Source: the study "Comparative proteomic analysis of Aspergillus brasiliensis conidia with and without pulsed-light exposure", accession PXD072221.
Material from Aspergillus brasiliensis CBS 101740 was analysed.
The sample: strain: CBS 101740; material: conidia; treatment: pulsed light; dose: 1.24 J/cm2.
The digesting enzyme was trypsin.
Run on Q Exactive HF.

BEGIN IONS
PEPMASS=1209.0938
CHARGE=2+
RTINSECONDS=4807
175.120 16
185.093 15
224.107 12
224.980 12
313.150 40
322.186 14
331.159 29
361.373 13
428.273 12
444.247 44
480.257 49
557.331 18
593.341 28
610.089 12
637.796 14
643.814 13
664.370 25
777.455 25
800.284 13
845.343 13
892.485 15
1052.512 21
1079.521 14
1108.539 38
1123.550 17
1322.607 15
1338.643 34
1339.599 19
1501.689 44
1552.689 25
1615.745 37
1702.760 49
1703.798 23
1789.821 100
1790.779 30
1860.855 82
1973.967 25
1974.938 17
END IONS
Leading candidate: TTQLLASSNYQSAC[Carbamidomethyl]DLALSAFR [99%]
Calculated monoisotopic mass: 2416.1693 Da
Mass error: +1.6 ppm
Explained intensity: 73%
Bonds covered: 17 of 21
Species: Aspergillus brasiliensis
Precursor neutral mass: 2416.173 Da
Ions assigned: {"1789.821": "y(16)", "1860.855": "y(17)", "1702.760": "y(15)", "480.257": "y(4)", "444.247": "b(4)", "1501.689": "y(13)", "313.150": "b(3)-H2O", "1615.745": "y(14)", "1338.643": "y(12)", "331.159": "b(3)", "593.341": "y(5)", "1973.967": "y(18)", "777.455": "y(7)", "664.370": "y(6)", "1052.512": "y(9)", "557.331": "b(5)", "1123.550": "y(10)", "175.120": "y(1)", "892.485": "y(8)", "185.093": "b(2)-H2O", "1079.521": "b(10)", "322.186": "y(2)"}